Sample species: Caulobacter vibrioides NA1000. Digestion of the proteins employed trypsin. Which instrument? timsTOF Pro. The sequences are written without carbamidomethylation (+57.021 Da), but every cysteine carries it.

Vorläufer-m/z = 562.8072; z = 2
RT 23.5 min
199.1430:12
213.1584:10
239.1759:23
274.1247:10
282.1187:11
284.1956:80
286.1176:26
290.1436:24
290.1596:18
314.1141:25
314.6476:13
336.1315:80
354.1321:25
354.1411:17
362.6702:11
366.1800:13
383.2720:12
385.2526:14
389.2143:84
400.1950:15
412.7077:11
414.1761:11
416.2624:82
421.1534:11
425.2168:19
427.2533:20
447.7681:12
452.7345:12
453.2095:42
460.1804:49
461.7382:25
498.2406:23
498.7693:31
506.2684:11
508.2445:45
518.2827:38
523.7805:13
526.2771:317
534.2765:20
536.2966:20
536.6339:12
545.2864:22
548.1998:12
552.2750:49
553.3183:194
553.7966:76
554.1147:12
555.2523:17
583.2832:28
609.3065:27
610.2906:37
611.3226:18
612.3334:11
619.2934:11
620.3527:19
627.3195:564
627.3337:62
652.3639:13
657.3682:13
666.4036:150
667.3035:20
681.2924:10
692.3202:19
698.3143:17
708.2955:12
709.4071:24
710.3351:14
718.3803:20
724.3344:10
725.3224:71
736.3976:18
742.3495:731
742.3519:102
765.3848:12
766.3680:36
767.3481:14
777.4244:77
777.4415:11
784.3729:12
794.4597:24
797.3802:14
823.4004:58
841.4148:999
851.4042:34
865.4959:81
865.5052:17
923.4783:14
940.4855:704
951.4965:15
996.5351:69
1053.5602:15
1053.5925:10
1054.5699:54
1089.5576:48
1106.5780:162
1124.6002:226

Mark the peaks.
{"290.14": "y(2) +DR", "389.21": "y(3) +V", "526.28": "y(4) +H", "627.32": "y(5) +T", "742.35": "y(6) +D", "841.41": "y(7) +V", "940.49": "y(8) +V", "1053.56": "y(9) +L", "284.20": "b(3) +ALV", "383.27": "b(4) +V", "736.40": "b(7) +DTH", "609.31": "y(5)-H2O", "610.29": "y(5)-NH3", "724.33": "y(6)-H2O", "725.32": "y(6)-NH3", "362.67": "y(6)-H2O^2+", "823.40": "y(7)-H2O", "461.74": "y(8)-H2O^2+", "518.28": "y(9)-H2O^2+", "718.38": "b(7)-H2O", "553.80": "parent-H2O^2+", "1124.60": "parent", "199.14": "int. VV", "213.16": "int. LV", "336.13": "int. DTH-H2O", "354.14": "int. DTH", "427.25": "int. LVVD", "453.21": "int. VDTH"}

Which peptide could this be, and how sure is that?
ALVVDTHVDR
Match confidence: 99%